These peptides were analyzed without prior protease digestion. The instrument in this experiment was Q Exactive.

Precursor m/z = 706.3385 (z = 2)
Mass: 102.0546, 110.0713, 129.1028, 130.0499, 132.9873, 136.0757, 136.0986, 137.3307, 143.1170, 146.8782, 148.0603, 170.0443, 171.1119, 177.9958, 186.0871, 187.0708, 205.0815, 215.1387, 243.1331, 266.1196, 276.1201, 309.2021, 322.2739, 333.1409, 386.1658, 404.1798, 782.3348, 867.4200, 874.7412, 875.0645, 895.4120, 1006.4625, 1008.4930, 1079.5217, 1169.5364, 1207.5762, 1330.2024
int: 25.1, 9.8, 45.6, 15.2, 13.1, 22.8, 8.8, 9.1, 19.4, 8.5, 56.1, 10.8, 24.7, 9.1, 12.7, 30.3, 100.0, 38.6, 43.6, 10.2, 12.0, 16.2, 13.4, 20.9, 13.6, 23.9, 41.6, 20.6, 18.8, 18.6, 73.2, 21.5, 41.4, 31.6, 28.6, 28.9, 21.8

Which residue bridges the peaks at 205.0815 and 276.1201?
The spacing comes out at 71.0386. That corresponds to alanine (A), residue mass 71.0371.

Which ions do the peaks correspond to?
148.0603: y1+
205.0815: y2+
276.1201: y3+
333.1409: y4+
404.1798: y5+
1169.5364: y12+
243.1331: b2+
782.3348: b7+
895.4120: b8+
1008.4930: b9+
1079.5217: b10+
1207.5762: b12+
130.0499: y1-H2O+
187.0708: y2-H2O+
386.1658: y5-H2O+
215.1387: a2+
867.4200: a8+
186.0871: internal GAG
102.0546: imm(E)
110.0713: imm(H)

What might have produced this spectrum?
IEESGEHIIAGAGE (99%)

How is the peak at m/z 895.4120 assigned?
Ion: b8+. m/z: 895.4120. Corresponds to the first 8 residues (IEESGEHI), charge 1+.

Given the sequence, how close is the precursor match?
Calc. m/z 706.3386, error -0.2 ppm.

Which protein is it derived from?
Elongation factor 2 (EEF2, P13639, Homo sapiens), residues 538 to 551; number of other genes with the same peptide: 1.